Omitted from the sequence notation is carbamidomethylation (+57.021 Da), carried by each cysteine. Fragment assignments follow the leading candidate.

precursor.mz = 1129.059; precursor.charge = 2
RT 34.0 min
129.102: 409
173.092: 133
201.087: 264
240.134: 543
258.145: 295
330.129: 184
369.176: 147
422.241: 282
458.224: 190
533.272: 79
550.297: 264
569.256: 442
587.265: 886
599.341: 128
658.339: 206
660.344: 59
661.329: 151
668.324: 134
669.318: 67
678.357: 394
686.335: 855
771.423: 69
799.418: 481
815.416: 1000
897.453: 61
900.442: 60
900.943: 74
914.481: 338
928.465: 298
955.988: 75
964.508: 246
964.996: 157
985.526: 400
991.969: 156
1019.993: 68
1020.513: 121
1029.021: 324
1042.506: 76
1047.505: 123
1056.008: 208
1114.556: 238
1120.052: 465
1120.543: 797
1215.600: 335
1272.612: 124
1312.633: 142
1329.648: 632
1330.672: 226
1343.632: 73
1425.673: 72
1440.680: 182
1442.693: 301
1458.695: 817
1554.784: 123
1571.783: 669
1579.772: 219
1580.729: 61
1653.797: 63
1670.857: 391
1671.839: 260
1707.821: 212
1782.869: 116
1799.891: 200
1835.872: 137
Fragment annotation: 422.24 -> y3 +FQK, 550.30 -> y4 +Q, 678.36 -> y5 +Q, 815.42 -> y6 +H, 914.48 -> y7 +V, 985.53 -> y8 +A, 1114.56 -> y9 +E, 1215.60 -> y10 +T, 1329.65 -> y11 +N, 1458.70 -> y12 +E, 1571.78 -> y13 +I, 1670.86 -> y14 +V, 1799.89 -> y15 +E, 900.44 -> y15 2+, 964.51 -> y16 2+ +K, 1029.02 -> y17 2+ +E, 201.09 -> b2 +AE, 330.13 -> b3 +E, 458.22 -> b4 +K, 587.27 -> b5 +E, 686.34 -> b6 +V, 799.42 -> b7 +I, 928.47 -> b8 +E, 1042.51 -> b9 +N, 1272.61 -> b11 +TE, 1343.63 -> b12 +A, 1442.69 -> b13 +V, 1579.77 -> b14 +H, 1707.82 -> b15 +Q, 1835.87 -> b16 +Q, 991.97 -> b17 2+ +F, 1056.01 -> b18 2+ +Q, 129.10 -> y1-H2O, 258.15 -> y2-NH3, 533.27 -> y4-NH3, 661.33 -> y5-NH3, 897.45 -> y7-NH3, 1312.63 -> y11-NH3, 1440.68 -> y12-H2O, 1653.80 -> y14-NH3, 1782.87 -> y15-NH3, 955.99 -> y16-NH3 2+, 1020.51 -> y17-NH3 2+, 569.26 -> b5-H2O, 668.32 -> b6-H2O, 669.32 -> b6-NH3, 1425.67 -> b13-NH3, 1047.51 -> b18-NH3 2+, 173.09 -> a2, 658.34 -> a6, 771.42 -> a7, 1120.05 -> prec-H2O 2+, 1120.54 -> prec-NH3 2+, 900.94 -> y15 2+ 13C
Putative IDs:
1. AEEKEVIENTEAVHQQFQK - 0.99
Intensity explained: 90%
Protein: Serpin B13 (SERPINB13, Q9UIV8)
Residues: 70-88
Precursor neutral mass: 2256.103 Da

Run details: The sample analysed here came from Homo sapiens. The sample was digested using trypsin. Fragmented by HCD.